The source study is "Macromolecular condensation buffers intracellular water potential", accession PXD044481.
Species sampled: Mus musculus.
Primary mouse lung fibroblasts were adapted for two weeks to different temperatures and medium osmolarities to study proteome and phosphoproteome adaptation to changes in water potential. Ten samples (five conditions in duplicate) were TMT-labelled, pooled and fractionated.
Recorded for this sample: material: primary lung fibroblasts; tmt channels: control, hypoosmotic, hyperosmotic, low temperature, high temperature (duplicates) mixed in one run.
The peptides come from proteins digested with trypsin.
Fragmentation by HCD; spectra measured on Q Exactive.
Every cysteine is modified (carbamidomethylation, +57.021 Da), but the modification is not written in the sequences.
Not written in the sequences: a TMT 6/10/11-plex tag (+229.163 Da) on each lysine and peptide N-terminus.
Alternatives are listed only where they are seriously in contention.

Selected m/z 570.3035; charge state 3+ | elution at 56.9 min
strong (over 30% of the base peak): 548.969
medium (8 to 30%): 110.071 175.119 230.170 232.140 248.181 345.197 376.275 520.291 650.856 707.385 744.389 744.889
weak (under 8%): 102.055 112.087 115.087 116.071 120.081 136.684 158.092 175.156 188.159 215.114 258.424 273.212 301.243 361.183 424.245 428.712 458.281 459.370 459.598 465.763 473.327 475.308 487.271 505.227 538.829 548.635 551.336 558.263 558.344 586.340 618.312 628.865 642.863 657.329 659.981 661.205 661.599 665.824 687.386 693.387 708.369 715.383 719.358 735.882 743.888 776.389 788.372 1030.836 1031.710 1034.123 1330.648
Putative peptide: DLQEM(ox)KEEGR
Conf.: 99%
Next best: none found
Modified residues: oxidation on M5
Precursor error: +1.1 ppm
Backbone bonds with an ion: 8 of 9
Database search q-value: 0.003
Protein's organism: Mus musculus
Observed mass: 1707.889 Da
Order not shown by the fragments: K6-E7
Explained peaks:
548.969 precursor-64(3+)
230.170 cleaved tag
232.140 y(2)
175.119 y(1)
345.197 b(1)
458.281 b(2)
158.092 y(1)-17
586.340 b(3)
361.183 y(3)
715.383 b(4)
102.055 imm E
112.087 imm R-17
687.386 a(4)
215.114 y(2)-17
424.245 y(5)(2+)
558.344 a(3)